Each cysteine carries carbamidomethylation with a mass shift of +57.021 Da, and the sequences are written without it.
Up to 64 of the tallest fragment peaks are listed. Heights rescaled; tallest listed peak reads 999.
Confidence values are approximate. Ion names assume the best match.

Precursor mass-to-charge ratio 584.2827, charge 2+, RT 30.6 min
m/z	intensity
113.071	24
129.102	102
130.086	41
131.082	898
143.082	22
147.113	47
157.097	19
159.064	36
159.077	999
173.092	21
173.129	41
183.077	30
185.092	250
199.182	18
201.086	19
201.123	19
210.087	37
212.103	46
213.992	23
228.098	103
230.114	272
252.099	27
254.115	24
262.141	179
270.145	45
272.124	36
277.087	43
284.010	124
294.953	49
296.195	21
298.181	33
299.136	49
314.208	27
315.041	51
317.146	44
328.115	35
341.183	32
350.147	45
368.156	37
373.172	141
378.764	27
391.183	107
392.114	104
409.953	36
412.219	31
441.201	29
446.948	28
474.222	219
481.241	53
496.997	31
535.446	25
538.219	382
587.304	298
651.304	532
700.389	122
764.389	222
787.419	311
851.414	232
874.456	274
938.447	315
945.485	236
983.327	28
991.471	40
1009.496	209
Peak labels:
* 129.102 = y1-18
* 130.086 = y1-17
* 131.082 = a2
* 143.082 = int(AA)
* 147.113 = y1
* 159.077 = b2
* 173.129 = int(SL-28)
* 201.123 = int(SL)
* 212.103 = b3-18
* 230.114 = b3
* 262.141 = y2
* 277.087 = int(M(+15.99)E)
* 296.195 = int(SLI-18)
* 299.136 = b4-18
* 314.208 = int(SLI)
* 317.146 = b4
* 373.172 = y3-18
* 391.183 = y3
* 392.114 = int(M(+15.99)ED)
* 474.222 = y4-64
* 538.219 = y4
* 587.304 = y5-64
* 651.304 = y5
* 700.389 = y6-64
* 764.389 = y6
* 787.419 = y7-64
* 851.414 = y7
* 874.456 = y8-64
* 938.447 = y8
* 945.485 = y9-64
* 991.471 = y9-18
* 1009.496 = y9
Call: SAASSLIM(+15.99)EDK
Reliability: 99%
Mods: oxidation on M8 | Molecular formula: C47H82N12O20S | Theoretical neutral mass: 1166.5489 Da | Cleavages seen: 9 of 10 | Source protein: E3 ubiquitin-protein ligase SH3RF2 (SH3RF2, Q8TEC5) | Position in protein: 595-605 | Taxon: Homo sapiens

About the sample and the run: Taxonomy: Homo sapiens. Fragmented using HCD.